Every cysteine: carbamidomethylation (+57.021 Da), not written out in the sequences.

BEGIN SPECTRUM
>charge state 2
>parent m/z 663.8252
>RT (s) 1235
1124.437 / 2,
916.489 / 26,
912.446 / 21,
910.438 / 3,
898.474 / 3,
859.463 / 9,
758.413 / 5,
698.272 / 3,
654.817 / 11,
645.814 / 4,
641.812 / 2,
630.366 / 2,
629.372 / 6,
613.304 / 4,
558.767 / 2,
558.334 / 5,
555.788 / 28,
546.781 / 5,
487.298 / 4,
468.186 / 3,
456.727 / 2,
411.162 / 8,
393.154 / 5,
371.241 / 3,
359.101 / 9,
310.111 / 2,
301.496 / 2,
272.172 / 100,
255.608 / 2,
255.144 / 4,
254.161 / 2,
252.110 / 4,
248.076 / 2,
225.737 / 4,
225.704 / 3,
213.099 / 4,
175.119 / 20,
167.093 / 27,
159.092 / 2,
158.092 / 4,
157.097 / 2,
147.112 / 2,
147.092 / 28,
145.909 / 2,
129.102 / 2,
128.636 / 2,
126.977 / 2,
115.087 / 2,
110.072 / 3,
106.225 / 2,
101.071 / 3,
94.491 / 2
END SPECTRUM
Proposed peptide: unidentified

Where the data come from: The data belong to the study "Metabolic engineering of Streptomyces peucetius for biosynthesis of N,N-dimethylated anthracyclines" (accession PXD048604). Organism(s): Streptomyces peucetius subsp. caesius. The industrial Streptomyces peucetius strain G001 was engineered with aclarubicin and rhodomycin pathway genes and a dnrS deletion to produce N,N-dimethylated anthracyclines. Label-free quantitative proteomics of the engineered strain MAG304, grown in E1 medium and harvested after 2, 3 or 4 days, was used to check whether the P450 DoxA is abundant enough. Proteins were proteolysed with trypsin. How were the spectra acquired? On Q Exactive HF, using HCD.